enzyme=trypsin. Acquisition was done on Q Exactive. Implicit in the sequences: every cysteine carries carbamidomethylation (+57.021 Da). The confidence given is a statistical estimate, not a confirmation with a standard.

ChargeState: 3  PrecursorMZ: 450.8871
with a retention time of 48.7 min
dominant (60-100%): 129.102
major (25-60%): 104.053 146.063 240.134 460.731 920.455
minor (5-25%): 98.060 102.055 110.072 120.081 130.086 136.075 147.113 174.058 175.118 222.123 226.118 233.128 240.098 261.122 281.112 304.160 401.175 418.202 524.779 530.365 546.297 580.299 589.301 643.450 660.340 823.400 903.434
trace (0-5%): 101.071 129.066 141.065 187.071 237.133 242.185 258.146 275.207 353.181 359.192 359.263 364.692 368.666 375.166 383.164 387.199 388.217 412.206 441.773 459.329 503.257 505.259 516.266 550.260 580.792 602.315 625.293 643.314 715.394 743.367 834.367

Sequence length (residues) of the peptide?
10 residues.

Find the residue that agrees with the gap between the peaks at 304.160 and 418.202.
gap=114.042; residue=asparagine (N); residue mass=114.043

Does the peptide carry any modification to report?
Yes. Present: acetylation on the N-terminus.

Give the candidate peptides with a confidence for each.
(ac)-MEKPYNKNER, probability 99%

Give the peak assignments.
102.055 -> imm(E), 104.053 -> imm(M), 136.075 -> imm(Y), 146.063 -> a1, 174.058 -> b1, 175.118 -> y1, 233.128 -> int PY-CO, 240.134 -> int EK-H2O, 258.146 -> int EK, 261.122 -> int PY, 304.160 -> y2, 375.166 -> int PYN, 401.175 -> y3-NH3, 412.206 -> y6^2, 418.202 -> y3, 460.731 -> y7^2, 503.257 -> int KPYN, 516.266 -> y8-NH3^2, 524.779 -> y8^2, 546.297 -> y4, 580.299 -> y9-H2O^2, 580.792 -> y9-NH3^2, 589.301 -> y9^2, 643.314 -> y5-NH3, 660.340 -> y5, 823.400 -> y6, 903.434 -> y7-NH3, 920.455 -> y7

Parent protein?
Transcription elongation factor A like 6 (TCEAL6, F6V1R2, Macaca mulatta), residues 1 to 10.

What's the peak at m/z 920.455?
The ion observed at m/z 920.455 is y7. It represents the last 7 residues (PYNKNER), charge 1+.